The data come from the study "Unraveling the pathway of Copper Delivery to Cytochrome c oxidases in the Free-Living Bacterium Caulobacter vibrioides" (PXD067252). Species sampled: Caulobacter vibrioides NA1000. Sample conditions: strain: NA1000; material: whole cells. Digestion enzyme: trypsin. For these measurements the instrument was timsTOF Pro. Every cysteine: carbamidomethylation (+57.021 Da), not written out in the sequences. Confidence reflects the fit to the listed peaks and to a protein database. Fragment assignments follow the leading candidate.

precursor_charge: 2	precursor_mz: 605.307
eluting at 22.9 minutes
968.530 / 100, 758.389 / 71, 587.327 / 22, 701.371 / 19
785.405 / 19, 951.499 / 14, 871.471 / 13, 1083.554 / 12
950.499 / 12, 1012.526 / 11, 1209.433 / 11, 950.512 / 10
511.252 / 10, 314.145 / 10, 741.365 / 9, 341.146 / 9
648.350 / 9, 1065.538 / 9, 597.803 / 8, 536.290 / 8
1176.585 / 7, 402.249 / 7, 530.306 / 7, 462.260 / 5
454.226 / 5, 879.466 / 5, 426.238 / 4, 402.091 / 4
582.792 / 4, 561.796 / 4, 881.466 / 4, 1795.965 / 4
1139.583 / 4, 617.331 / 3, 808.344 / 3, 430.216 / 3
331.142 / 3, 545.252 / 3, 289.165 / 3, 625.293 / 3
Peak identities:
m/z 402.249: y3 +VQR
m/z 617.331: y5 +NT
m/z 879.466: y7 +YV
m/z 950.512: y8 +A
m/z 331.142: b3 +MQA
Proposed sequence: MQAYVNTVQR (0.90)
PTMs: none
Explained intensity: 6%
Source protein: Isocitrate lyase (CCNA_01841, A0A0H3C983)
Species: Caulobacter vibrioides